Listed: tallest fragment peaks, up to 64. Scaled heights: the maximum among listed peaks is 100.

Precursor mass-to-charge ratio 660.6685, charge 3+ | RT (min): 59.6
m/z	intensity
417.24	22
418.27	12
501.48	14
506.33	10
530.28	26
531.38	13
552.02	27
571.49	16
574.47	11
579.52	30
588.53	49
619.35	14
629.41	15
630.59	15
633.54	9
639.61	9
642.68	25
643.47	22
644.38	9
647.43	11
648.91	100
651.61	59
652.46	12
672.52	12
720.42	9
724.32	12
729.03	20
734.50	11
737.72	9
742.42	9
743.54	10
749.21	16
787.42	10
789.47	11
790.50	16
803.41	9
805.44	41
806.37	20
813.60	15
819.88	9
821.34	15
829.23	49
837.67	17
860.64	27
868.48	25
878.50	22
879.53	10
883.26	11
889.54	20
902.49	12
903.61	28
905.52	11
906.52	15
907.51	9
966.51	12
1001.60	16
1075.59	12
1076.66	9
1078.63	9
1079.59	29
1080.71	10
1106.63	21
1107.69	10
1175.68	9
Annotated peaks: 506.33 y5; 619.35 y6 +L; 720.42 y7 +T; 821.34 y8 +T; 878.50 y9 +G; 1078.63 y11 +VT; 1175.68 y12 +P; 588.53 y12^2+; 789.47 y16^2+; 734.50 b7; 805.44 b8 +A; 902.49 b9 +P; 1001.60 b10 +V; 501.48 b10^2+; 552.02 b11^2+ +T; 860.64 b17^2+; 803.41 y8-H2O; 829.23 y17-H2O^2+; 787.42 b8-H2O; 806.37 b8 M+1; 879.53 y9 M+1
Best hit: M[+15.9949]SAPIFAAPVTGTTLNMGGK
Estimated confidence: confident
Mods: oxidation on M1; Error: -1.0 ppm; Explained intensity: 33%; Cleavages seen: 11 of 19; Organism: Clostridioides difficile; Precursor neutral mass: 1978.984 Da

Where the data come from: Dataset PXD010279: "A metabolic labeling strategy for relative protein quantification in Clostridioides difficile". The sample was prepared from Clostridioides difficile 630. Recorded for this sample: strain: 630Δerm; material: cells; extract: cytosolic protein fraction; medium: brain heart infusion (BHI) complex medium; time: late exponential phase; internal standard: 15N-labelled cells grown on 15N-CDCM. The peptides come from proteins digested with trypsin. Measured on LTQ Orbitrap Velos (CID). Fragment tolerance: 0.5 m/z.